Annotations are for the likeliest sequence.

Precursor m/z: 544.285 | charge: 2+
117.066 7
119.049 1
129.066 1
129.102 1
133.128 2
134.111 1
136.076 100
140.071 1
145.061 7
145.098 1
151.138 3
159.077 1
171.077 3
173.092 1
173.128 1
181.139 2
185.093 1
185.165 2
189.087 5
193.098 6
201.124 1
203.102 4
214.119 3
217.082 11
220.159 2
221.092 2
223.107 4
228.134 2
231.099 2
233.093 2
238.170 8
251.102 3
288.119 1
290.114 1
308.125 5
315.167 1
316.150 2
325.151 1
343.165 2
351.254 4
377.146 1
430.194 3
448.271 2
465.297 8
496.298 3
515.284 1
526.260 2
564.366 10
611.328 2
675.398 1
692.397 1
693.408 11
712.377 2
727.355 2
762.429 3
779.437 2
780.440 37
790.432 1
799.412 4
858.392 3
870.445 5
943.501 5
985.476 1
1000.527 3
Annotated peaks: y1 = 151.138, y2 = 238.170, y3 = 351.254, y4 = 465.297, y5 = 564.366, y6 = 693.408, y7 = 780.440, y8 = 943.501, y9 = 1000.527, b2 = 145.061, b3 = 308.125, y1-H2O = 133.128, y1-NH3 = 134.111, y2-H2O = 220.159, y4-NH3 = 448.271, y6-H2O = 675.398, y7-H2O = 762.429, b3-H2O = 290.114, b4-H2O = 377.146, a2 = 117.066, internal-LS-CO = 173.128, internal-SE-CO = 189.087, internal-GY-CO = 193.098, internal-LS = 201.124, internal-VN = 214.119, internal-SE = 217.082, internal-GY = 221.092, internal-YS-CO = 223.107, internal-NL = 228.134, internal-YS-H2O = 233.093, internal-YS = 251.102, internal-NLS = 315.167, internal-SEV = 316.150, internal-SEVN = 430.194, immonium Y = 136.076
Potential peptides:
* SGYSEVNLSK[+4.0251], probability 0.99
PTMs: a SILAC label on K10; Calculated monoisotopic mass: 1086.5495 Da; Share of listed intensity explained: 83%; Bonds covered: 9 of 9; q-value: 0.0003; Organism: Homo sapiens; Neutral mass: 1086.555 Da; Stretches of unproven order: none

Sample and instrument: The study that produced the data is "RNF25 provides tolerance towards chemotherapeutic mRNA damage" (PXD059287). Species sampled: Homo sapiens. Sample conditions: strain: HAP1; material: cells; dose: 5 µM; time: 4 hours; extract: diGly (ubiquitin remnant) peptide enrichment. Protein digestion was performed with trypsin. Fragmentation was carried out by HCD, with Q Exactive Plus as the instrument.